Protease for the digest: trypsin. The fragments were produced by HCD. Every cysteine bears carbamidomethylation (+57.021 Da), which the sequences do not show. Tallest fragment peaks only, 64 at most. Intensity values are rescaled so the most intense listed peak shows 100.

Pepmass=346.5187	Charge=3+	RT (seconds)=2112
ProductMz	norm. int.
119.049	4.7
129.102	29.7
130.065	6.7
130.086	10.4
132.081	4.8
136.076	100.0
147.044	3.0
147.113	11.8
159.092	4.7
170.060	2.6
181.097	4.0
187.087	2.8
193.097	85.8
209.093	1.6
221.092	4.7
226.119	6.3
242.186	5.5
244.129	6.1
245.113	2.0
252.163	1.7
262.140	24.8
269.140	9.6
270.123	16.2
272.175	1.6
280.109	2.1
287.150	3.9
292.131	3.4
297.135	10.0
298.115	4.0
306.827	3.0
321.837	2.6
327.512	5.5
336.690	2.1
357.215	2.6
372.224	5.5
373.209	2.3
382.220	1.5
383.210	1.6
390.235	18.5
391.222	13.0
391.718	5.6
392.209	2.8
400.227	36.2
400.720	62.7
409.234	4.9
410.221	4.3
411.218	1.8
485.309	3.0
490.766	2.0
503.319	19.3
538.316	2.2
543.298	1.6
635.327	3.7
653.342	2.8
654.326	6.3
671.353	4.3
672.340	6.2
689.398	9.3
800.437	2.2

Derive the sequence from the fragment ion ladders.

Precursor m/z = 346.5187, charge = 3+, neutral mass = 1036.534 Da.

y ladder (C-terminus first), start = water + proton (19.018):
y1 147.113: +128.095 = K
y2 262.140: +115.027 = D
y3 390.235: +128.095 = K
y4 503.319: +113.084 = L/I
y5 689.398: +186.079 = W
How far from the last y ion to MH+? 348.14 = residues not identified by this step

Putting the steps together: <348.14>WLKDK. This is not a full sequence. Leu and Ile weigh the same, so both are written L.

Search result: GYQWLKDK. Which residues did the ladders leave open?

348.14 Da is GYQ, whose residues add up to 348.143.
The whole peptide comes to 1036.534 Da, against 1036.534 measured.

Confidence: 99%
Fragment assignments: 129.102 -> y1-H2O; 130.086 -> y1-NH3; 136.076 -> immonium Y; 147.113 -> y1; 159.092 -> immonium W; 193.097 -> a2; 221.092 -> b2; 242.186 -> internal LK; 244.129 -> y2-H2O; 245.113 -> y2-NH3; 252.163 -> y4++; 262.140 -> y2; 292.131 -> internal YQ; 327.512 -> y7+++; 336.690 -> y5-NH3++; 357.215 -> internal LKD; 372.224 -> y3-H2O; 373.209 -> y3-NH3; 390.235 -> y3; 400.227 -> y6-H2O++; 400.720 -> y6-NH3++; 409.234 -> y6++; 485.309 -> y4-H2O; 490.766 -> y7++; 503.319 -> y4; 689.398 -> y5; 800.437 -> y6-NH3